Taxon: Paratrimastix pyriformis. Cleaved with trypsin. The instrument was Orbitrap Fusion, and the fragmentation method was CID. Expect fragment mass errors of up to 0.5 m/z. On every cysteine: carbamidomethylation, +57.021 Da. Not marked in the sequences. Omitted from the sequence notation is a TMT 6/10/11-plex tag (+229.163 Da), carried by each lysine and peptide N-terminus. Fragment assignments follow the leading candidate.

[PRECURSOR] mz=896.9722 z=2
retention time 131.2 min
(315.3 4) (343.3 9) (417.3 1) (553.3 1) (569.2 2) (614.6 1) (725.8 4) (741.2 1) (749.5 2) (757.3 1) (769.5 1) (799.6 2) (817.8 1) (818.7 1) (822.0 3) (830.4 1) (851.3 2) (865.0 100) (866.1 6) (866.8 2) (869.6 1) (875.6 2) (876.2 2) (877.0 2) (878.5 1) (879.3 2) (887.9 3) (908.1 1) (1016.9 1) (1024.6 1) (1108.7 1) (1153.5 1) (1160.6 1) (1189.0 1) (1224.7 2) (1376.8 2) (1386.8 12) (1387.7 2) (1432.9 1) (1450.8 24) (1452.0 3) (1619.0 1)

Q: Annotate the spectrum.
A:
315.3 → a1
343.3 → b1
417.3 → y3
725.8 → y12^2
769.5 → b5
887.9 → precursor-H2O^2
1376.8 → b10
1450.8 → y12

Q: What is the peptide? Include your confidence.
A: IPEAEM(ox)AFIELER (0.99)